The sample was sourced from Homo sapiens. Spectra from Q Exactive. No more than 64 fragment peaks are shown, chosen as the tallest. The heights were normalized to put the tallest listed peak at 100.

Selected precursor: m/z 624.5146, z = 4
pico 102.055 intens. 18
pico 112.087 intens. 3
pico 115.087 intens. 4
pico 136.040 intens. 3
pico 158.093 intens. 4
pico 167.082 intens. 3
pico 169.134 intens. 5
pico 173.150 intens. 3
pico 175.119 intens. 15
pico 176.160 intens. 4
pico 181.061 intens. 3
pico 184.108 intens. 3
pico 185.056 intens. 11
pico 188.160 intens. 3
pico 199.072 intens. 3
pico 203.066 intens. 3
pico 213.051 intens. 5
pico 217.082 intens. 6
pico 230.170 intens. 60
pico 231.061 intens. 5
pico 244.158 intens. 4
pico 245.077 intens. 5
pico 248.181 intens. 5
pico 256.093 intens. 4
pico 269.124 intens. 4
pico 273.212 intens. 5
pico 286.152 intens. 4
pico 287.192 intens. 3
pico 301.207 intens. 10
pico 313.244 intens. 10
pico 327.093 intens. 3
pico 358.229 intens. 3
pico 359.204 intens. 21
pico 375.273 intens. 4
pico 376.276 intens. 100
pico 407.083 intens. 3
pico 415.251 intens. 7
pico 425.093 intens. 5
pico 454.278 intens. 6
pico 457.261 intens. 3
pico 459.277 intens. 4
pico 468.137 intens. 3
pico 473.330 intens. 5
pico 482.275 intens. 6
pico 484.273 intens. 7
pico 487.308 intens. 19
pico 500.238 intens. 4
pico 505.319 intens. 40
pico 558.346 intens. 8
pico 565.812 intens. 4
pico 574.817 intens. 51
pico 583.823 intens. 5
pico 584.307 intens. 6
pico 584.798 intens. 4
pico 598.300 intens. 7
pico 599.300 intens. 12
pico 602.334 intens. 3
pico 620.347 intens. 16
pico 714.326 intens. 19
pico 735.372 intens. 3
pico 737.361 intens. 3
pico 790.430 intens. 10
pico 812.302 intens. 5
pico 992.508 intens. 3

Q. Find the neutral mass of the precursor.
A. 2494.029 Da, obtained as 4 × (m/z − 1.00728).

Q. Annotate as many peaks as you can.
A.
102.06 → Imm-E
112.09 → Imm-R-NH3
203.07 → internal DD-CO
217.08 → internal DE-CO
230.17 → cleaved tag
231.06 → internal DD
244.16 → y2-H2O++
245.08 → internal DE
273.21 → a1
286.15 → internal ER
301.21 → b1
376.28 → y1
415.25 → b2
482.28 → internal ERPV
484.27 → b3-H3PO4
487.31 → y2-H2O
500.24 → b7-H3PO4++
505.32 → y2
598.30 → b9-H3PO4++
599.30 → b4-H3PO4
602.33 → y3-H2O
620.35 → y3
714.33 → b5-H3PO4
735.37 → y4
812.30 → b5

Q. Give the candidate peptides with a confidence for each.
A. (+229.16)-ANS(+79.97)DDERPVAS(+79.97)DNDDEK(+229.16) 0.99